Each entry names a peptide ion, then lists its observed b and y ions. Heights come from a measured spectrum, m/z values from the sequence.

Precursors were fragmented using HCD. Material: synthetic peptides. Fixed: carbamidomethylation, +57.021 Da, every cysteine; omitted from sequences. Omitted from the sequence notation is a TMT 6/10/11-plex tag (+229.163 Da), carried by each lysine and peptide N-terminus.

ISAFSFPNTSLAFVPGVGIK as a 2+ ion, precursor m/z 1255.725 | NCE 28
343.254	80	b1
376.276	130	y1
430.286	30	b2
489.360	20	y2
501.323	80	b3
546.381	170	y3
645.450	20	y4
648.392	120	b4
702.471	20	y5
735.424	130	b5
799.524	999	y6
814.982	10	y14++
882.492	380	b6
898.592	120	y7
1045.661	80	y8
1093.588	30	b8
1116.698	60	y9
1194.636	40	b9
1229.782	30	y10
1281.668	20	b10
1316.814	30	y11
1394.752	40	b11
1417.862	10	y12
1465.789	40	b12
1612.857	40	b13
1628.957	90	y14
1711.926	100	b14

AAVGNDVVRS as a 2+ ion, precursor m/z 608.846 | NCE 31
262.151	60	y2
301.207	470	b1
361.219	50	y3
372.244	260	b2
460.288	999	y4
471.313	270	b3
528.334	40	b4
556.325	769	b9++
575.315	40	y5
642.377	50	b5
746.379	220	y7
757.404	979	b6
845.448	110	y8
856.473	250	b7
916.485	270	y9
955.541	110	b8

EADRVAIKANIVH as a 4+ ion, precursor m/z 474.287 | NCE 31
156.077	999	y1
255.145	80	y2
351.193	40	b4++
359.213	10	b1
436.245	10	b6++
447.947	60	b8+++
450.624	30	y10+++
471.626	80	b9+++
509.640	569	b10+++
545.277	50	b3
547.335	609	b11+++
547.848	20	y8++
580.357	619	b12+++
763.956	50	b10++
820.498	40	b11++

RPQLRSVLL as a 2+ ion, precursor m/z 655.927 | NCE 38
132.102	50	y1
245.186	150	y2
344.254	729	y3
386.271	559	b1
440.788	190	b5++
463.295	50	y8++
484.304	110	b6++
533.838	150	b7++
587.388	50	y5
590.380	270	b8++
611.383	40	b3
700.472	30	y6
724.467	30	b4
828.530	20	y7
925.583	999	y8

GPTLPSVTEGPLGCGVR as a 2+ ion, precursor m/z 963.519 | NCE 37
175.119	460	y1
274.187	60	y2
287.192	749	b1
331.209	130	y3
384.244	130	b2
485.292	999	b3
491.239	80	y4
548.261	130	y5
598.376	679	b4
661.345	30	y6
695.429	20	b5
758.398	120	y7
782.461	210	b6
815.419	949	y8
881.529	120	b7
944.462	110	y9
982.577	40	b8
1045.510	140	y10
1111.620	70	b9
1144.578	70	y11
1168.641	130	b10
1231.610	110	y12
1328.663	749	y13
1441.747	80	y14
1542.794	30	y15
1595.830	20	b14
1639.847	80	y16

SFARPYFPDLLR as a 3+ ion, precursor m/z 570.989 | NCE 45
175.119	999	y1
288.203	110	y2
307.187	50	y5++
317.202	10	b1
346.208	260	b4++
394.734	659	b5++
401.287	879	y3
476.266	270	b6++
516.314	280	y4
535.308	10	b3
549.800	90	b7++
613.367	659	y5
655.840	110	b9++
691.409	350	b4
760.435	200	y6
788.462	60	b5
951.525	170	b6
1020.551	110	y8
1098.593	40	b7
1310.673	30	b9

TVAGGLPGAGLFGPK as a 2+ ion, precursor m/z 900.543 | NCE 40
331.218	659	b1
376.276	220	y1
430.286	480	b2
473.328	669	y2
501.323	320	b3
530.350	719	y3
536.821	20	y9++
558.345	300	b4
615.366	999	b5
677.418	360	y4
728.450	519	b6
790.502	60	y5
825.503	10	b7
847.524	120	y6
882.525	60	b8
918.561	60	y7
953.562	50	b9
975.582	50	y8
1010.583	100	b10
1072.635	300	y9
1123.667	40	b11
1185.719	10	y10
1242.741	20	y11
1270.736	20	b12
1299.762	20	y12
1327.757	10	b13
1370.799	20	y13

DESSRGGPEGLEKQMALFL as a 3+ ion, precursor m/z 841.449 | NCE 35
132.102	87	y1
279.170	782	y2
345.197	695	b1
402.706	521	b5++
459.728	261	b7++
474.240	304	b2
508.254	87	b8++
572.775	999	b9++
648.304	130	b4
657.828	130	b11++
722.349	608	b12++
804.405	565	b5
900.978	217	b13++
965.008	434	b14++
1025.054	87	y17++
1030.528	521	b15++
1066.046	521	b16++
1079.648	261	y7
1089.575	217	y18++
1122.588	217	b17++
1144.543	130	b9
1378.797	130	y10
1443.691	130	b12

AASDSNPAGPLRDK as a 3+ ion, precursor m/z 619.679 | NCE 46
301.207	549	b1
324.206	20	y3++
372.244	350	b2
376.276	759	y1
429.274	50	y5++
457.785	50	y6++
459.276	230	b3
491.303	350	y2
541.830	200	y8++
574.303	999	b4
598.851	30	y9++
642.367	150	y10++
661.335	420	b5
683.867	20	b12++
775.378	869	b6
778.915	40	y13++
857.541	40	y5
914.562	120	y6
943.468	60	b8
985.599	80	y7
1000.490	70	b9
1082.652	210	y8
1196.695	30	y9
1283.727	40	y10
1398.754	30	y11
1485.786	20	y12

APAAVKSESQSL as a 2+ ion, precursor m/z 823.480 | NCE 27
301.207	999	b1
398.260	20	b2
469.297	60	b3
498.834	110	b6++
540.334	60	b4
542.350	50	b7++
606.871	350	b8++
639.403	80	b5
650.387	120	b9++
673.380	430	y11++
714.417	430	b10++
757.933	360	b11++
996.661	20	b6
1007.557	70	y7
1106.625	30	y8
1177.663	20	y9
1345.752	340	y11

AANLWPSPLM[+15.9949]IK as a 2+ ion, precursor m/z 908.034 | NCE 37
301.207	230	b1
372.244	220	b2
376.276	370	y1
486.287	759	b3
489.360	190	y2
515.812	10	y7++
599.371	999	b4
636.395	50	y3
785.451	659	b5
846.532	110	y5
882.503	20	b6
933.564	30	y6
969.536	100	b7
1030.617	230	y7
1179.672	30	b9
1216.696	40	y8